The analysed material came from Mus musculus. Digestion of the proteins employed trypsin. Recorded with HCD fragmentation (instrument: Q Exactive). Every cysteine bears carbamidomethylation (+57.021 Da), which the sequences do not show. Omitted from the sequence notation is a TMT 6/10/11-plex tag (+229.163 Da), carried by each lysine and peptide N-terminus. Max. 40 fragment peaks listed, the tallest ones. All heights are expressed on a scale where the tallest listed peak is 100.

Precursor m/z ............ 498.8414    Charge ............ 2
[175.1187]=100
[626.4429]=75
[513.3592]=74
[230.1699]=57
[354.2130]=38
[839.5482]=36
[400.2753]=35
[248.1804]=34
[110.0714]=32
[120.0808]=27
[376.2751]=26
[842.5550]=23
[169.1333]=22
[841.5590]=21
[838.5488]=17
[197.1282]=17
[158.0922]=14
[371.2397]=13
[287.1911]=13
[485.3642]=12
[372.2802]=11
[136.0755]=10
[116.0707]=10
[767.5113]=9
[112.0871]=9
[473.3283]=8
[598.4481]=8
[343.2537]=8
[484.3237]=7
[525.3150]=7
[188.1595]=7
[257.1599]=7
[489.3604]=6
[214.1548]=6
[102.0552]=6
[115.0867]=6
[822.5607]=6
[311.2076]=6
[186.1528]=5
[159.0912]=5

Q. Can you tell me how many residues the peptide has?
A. It contains 7 residues.

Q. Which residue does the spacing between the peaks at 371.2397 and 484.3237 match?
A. That is a gap of 113.0840, so it matches leucine or isoleucine (L/I) (residue mass 113.0841).

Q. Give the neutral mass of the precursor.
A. With 1.00728 as the proton mass, (m/z − 1.00728) × 2 = 995.668 Da.

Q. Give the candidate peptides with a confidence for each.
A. GLLLPVR, probable

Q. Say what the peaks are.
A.
* 175.1187 = y1 +R
* 371.2397 = y3 +PV
* 484.3237 = y4 +L
* 287.1911 = b1 +G
* 400.2753 = b2 +L
* 513.3592 = b3 +L
* 626.4429 = b4 +L
* 822.5607 = b6 +PV
* 158.0922 = y1-NH3
* 257.1599 = y2-NH3
* 354.2130 = y3-NH3
* 372.2802 = a2
* 485.3642 = a3
* 598.4481 = a4
* 169.1333 = internal PV-CO
* 197.1282 = internal PV
* 112.0871 = imm(R-NH3)
* 230.1699 = intact tag

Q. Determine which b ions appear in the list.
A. b1, b2, b3, b4 and b6.

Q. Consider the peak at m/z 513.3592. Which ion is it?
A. At m/z 513.3592 the ion is b3, which denotes the first 3 residues (GLL), charge 1+.